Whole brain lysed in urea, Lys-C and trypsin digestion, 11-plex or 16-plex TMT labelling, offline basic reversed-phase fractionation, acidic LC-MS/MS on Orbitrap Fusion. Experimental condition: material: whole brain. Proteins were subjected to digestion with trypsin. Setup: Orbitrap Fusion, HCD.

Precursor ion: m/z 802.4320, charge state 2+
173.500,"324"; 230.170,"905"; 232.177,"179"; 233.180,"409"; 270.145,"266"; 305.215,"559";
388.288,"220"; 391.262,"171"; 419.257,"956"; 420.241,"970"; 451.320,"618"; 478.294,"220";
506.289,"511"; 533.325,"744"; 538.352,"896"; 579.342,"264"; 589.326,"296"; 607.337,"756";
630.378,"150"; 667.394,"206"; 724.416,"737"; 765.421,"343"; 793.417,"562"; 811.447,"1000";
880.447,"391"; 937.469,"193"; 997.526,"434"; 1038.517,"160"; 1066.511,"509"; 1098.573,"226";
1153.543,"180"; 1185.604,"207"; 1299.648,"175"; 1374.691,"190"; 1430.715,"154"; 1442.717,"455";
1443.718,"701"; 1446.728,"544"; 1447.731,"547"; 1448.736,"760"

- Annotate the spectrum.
    451.320 y1 +K(+304.21)
  538.352 y2 +S
  667.394 y3 +E
  724.416 y4 +G
  811.447 y5 +S
  997.526 y6 +W
  1098.573 y7 +T
  1185.604 y8 +S
  419.257 b1 +(+304.21)-N
  506.289 b2 +S
  607.337 b3 +T
  793.417 b4 +W
  880.447 b5 +S
  937.469 b6 +G
  1066.511 b7 +E
  1153.543 b8 +S
  589.326 b3-H2O
  391.262 a1
  478.294 a2
  579.342 a3
  765.421 a4
  1038.517 a7
  305.215 intact tag

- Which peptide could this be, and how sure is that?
  (+304.21)-NSTWSGESK(+304.21) (0.99)

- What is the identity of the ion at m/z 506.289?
  Peak m/z 506.289 -> b2: the first 2 residues (NS), charge 1+.

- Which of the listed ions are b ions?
  b1, b2, b3, b4, b5, b6, b7 and b8.

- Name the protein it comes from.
  Nucleolin (Ncl, P13383), residues 481 to 489 (shared; other genes: 2).

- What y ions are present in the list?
  y1, y2, y3, y4, y5, y6, y7 and y8.